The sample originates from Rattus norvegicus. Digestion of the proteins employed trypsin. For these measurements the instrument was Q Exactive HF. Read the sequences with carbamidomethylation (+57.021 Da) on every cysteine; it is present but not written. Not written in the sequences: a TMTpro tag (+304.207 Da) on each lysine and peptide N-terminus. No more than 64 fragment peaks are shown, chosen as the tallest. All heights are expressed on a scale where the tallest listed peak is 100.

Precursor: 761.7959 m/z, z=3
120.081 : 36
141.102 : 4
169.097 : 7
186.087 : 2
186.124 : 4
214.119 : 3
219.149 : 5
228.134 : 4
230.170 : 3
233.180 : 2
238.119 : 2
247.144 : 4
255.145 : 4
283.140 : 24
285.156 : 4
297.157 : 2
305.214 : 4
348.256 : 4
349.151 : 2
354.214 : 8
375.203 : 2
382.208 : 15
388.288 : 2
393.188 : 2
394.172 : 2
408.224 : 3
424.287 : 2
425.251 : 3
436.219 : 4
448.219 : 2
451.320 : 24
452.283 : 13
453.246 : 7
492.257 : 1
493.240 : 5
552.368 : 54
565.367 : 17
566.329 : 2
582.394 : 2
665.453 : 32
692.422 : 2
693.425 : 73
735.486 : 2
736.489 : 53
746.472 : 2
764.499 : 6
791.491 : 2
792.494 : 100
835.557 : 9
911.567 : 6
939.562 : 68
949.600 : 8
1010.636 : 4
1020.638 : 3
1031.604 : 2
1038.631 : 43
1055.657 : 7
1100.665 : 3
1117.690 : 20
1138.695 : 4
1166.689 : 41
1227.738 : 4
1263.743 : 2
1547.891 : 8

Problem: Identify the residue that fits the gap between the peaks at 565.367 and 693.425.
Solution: Peak-to-peak difference 128.058; matches glutamine (Q), residue mass 128.059.

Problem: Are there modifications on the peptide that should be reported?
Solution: Negative.

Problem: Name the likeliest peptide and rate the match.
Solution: FLQVFVQPANVAITK
P(correct): 99%

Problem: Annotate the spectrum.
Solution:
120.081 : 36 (immonium F)
141.102 : 4 (internal PA-CO)
169.097 : 7 (internal PA)
186.087 : 2 (internal AN)
186.124 : 4 (internal NV-CO)
214.119 : 3 (internal NV)
219.149 : 5 (internal VF-CO)
228.134 : 4 (internal QV)
230.170 : 3 (?)
233.180 : 2 (?)
238.119 : 2 (?)
247.144 : 4 (internal VF)
255.145 : 4 (?)
283.140 : 24 (internal PAN)
285.156 : 4 (internal ANV)
297.157 : 2 (internal QPA)
305.214 : 4 (intact tag)
348.256 : 4 (?)
349.151 : 2 (?)
354.214 : 8 (?)
375.203 : 2 (internal QVF)
382.208 : 15 (internal PANV)
388.288 : 2 (?)
393.188 : 2 (?)
394.172 : 2 (?)
408.224 : 3 (?)
424.287 : 2 (a(1))
425.251 : 3 (?)
436.219 : 4 (?)
448.219 : 2 (?)
451.320 : 24 (y(1))
452.283 : 13 (b(1))
453.246 : 7 (internal PANVA)
492.257 : 1 (?)
493.240 : 5 (?)
552.368 : 54 (y(2))
565.367 : 17 (b(2))
566.329 : 2 (internal PANVAI)
582.394 : 2 (?)
665.453 : 32 (y(3))
692.422 : 2 (?)
693.425 : 73 (b(3))
735.486 : 2 (?)
736.489 : 53 (y(4))
746.472 : 2 (?)
764.499 : 6 (a(4))
791.491 : 2 (?)
792.494 : 100 (b(4))
835.557 : 9 (y(5))
911.567 : 6 (a(5))
939.562 : 68 (b(5))
949.600 : 8 (y(6))
1010.636 : 4 (a(6))
1020.638 : 3 (y(7))
1031.604 : 2 (?)
1038.631 : 43 (b(6))
1055.657 : 7 (?)
1100.665 : 3 (y(8)-NH3)
1117.690 : 20 (y(8))
1138.695 : 4 (a(7))
1166.689 : 41 (b(7))
1227.738 : 4 (y(9)-H2O)
1263.743 : 2 (b(8))
1547.891 : 8 (b(11))

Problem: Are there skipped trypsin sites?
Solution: None were missed.

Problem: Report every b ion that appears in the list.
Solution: b1, b2, b3, b4, b5, b6, b7, b8 and b11.